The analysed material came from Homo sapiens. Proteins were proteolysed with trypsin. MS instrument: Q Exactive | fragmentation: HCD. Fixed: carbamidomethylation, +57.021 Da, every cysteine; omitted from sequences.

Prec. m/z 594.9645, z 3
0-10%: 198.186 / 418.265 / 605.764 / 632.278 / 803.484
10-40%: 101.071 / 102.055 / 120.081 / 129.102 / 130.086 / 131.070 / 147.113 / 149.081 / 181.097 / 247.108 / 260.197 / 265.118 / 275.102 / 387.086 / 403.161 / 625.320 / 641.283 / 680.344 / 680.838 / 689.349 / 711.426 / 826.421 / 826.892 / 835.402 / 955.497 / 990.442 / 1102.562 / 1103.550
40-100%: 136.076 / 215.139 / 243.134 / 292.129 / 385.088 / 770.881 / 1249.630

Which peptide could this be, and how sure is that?
1. IEYQFFEDRHSAIK, firm, 99%

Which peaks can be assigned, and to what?
Q immonium: 101.071
E immonium: 102.055
F immonium: 120.081
y1-18: 129.102
y1-17: 130.086
Y immonium: 136.076
y1: 147.113
a2: 215.139
b2: 243.134
y2: 260.197
internal YQ: 292.129
y4: 418.265
y10^2+: 625.320
y11-18^2+: 680.344
y11-17^2+: 680.838
y11^2+: 689.349
y6: 711.426
y12^2+: 770.881
y13-17^2+: 826.892
y13^2+: 835.402
y8: 955.497
y9: 1102.562
y10: 1249.630

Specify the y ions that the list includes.
y1, y2, y4, y6, y8, y9, y10, y11, y12 and y13.

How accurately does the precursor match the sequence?
Compared with the calculated m/z (594.9652), the error amounts to -1.1 ppm.

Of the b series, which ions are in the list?
b2.

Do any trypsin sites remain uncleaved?
It contains 1, located after R9.